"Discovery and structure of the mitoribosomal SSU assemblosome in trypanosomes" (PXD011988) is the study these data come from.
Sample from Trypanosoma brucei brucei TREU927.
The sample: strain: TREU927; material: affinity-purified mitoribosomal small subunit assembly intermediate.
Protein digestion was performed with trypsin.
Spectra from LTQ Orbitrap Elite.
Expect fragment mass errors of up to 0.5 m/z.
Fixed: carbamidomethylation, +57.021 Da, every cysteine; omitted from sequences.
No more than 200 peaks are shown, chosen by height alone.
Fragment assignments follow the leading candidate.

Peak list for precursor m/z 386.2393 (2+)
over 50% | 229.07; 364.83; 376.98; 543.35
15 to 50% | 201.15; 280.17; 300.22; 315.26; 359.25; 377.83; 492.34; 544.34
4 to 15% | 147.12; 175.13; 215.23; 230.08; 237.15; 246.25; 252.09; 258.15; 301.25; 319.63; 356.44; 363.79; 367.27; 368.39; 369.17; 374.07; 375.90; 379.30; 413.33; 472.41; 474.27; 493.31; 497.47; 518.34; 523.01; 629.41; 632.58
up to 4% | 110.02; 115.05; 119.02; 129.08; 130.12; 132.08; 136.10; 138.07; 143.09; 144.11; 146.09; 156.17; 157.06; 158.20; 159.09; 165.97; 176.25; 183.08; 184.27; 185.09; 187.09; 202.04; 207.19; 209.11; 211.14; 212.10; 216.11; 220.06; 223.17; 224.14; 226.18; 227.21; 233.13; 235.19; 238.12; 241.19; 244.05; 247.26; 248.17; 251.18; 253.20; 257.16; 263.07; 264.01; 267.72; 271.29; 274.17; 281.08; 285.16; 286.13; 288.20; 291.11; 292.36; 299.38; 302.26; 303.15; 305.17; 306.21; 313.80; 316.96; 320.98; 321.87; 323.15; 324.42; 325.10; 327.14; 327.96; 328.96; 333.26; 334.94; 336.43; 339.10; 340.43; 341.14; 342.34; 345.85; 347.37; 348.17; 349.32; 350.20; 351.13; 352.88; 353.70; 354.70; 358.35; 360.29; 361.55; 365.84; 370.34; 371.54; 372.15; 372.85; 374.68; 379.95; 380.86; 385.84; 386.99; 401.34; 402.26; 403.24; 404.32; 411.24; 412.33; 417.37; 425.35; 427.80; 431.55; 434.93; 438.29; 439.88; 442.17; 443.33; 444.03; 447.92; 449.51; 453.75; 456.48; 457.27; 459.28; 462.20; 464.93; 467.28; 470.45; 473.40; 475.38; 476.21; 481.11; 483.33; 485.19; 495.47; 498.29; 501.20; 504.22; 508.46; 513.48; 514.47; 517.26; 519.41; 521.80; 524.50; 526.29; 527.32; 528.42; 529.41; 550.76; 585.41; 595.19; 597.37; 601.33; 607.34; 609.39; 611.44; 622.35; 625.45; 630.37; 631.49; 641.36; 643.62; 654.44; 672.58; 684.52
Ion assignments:
543.35 y5
229.07 b2
376.98 prec-18^2
201.15 a2
359.25 y3
544.34 y5 M+1
300.22 b3
472.41 y4
413.33 b4
246.25 y2
175.13 y1
360.29 y3 M+1
473.40 y4 M+1
Proposed peptide: VEALLAR
Reliability: very likely, 95%
Molecular formula: C34H62N10O10; Calculated mass: 770.4650 Da; Error: -1.3 ppm; Order not fixed by the main ion series: V1-E2